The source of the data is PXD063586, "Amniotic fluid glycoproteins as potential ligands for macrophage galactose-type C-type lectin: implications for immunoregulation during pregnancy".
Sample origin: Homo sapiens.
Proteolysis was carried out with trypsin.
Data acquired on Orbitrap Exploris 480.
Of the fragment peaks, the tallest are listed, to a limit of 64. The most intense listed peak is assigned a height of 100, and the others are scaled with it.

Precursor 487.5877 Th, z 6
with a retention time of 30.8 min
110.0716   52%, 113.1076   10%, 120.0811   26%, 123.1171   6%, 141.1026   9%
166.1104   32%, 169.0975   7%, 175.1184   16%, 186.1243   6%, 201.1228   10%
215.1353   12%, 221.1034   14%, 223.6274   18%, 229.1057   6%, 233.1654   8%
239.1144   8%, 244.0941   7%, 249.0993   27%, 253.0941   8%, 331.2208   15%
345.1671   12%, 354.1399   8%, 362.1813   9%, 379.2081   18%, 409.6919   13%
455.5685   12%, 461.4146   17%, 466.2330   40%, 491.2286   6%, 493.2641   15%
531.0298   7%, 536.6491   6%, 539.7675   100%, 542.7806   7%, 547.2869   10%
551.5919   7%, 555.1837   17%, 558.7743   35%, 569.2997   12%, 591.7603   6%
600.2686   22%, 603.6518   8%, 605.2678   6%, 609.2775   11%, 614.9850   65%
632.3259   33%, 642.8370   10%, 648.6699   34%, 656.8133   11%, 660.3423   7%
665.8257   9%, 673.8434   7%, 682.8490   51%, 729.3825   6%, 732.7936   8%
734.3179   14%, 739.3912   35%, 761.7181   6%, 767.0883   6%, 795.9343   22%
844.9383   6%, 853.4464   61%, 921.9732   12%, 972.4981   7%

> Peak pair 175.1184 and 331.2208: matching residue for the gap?
Spacing 156.1024 -> arginine (R), residue mass 156.1011.

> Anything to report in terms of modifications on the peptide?
Yes. Modification entry: carbamidomethylation on K15.

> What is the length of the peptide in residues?
Residue count: 23.

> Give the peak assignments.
[(175.12, "y1 +R"), (331.22, "y2 +R"), (166.11, "y2 2+"), (223.63, "y3 2+ +D"), (345.17, "y5 2+ +NE"), (409.69, "y6 2+ +E"), (466.23, "y7 2+ +L"), (539.77, "y8 2+ +F"), (632.33, "y9 2+ +K[Carbamidomethyl]"), (682.85, "y10 2+ +T"), (455.57, "y10 3+"), (739.39, "y11 2+ +I"), (493.26, "y11 3+"), (795.93, "y12 2+ +I"), (853.45, "y13 2+ +D"), (569.30, "y13 3+"), (972.50, "y15 2+ +TH"), (648.67, "y15 3+"), (729.38, "y17 3+ +EL"), (379.21, "b3 +LQH"), (665.83, "b11 2+"), (673.84, "y10-H2O 2+"), (844.94, "y13-NH3 2+"), (362.18, "b3-NH3"), (656.81, "b11-H2O 2+"), (221.10, "int TH-H2O"), (239.11, "int TH"), (244.09, "int EN"), (253.09, "int HD"), (354.14, "int THD"), (110.07, "imm H"), (120.08, "imm F")]

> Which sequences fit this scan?
LQHLENELTHDIITK[Carbamidomethyl]FLENEDRR (prob. 90%)

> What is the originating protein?
Alpha-1-antitrypsin (SERPINA1, P01009), residues 284 to 306.

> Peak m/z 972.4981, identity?
m/z 972.4981 = y15 2+; the last 15 residues (THDIITKFLENEDRR), charge 2+.

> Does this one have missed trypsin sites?
Cleavage was missed after R22, for a total of 1.

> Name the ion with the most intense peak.
m/z 539.7675 is due to y8 2+, that is, the last 8 residues (FLENEDRR), charge 2+.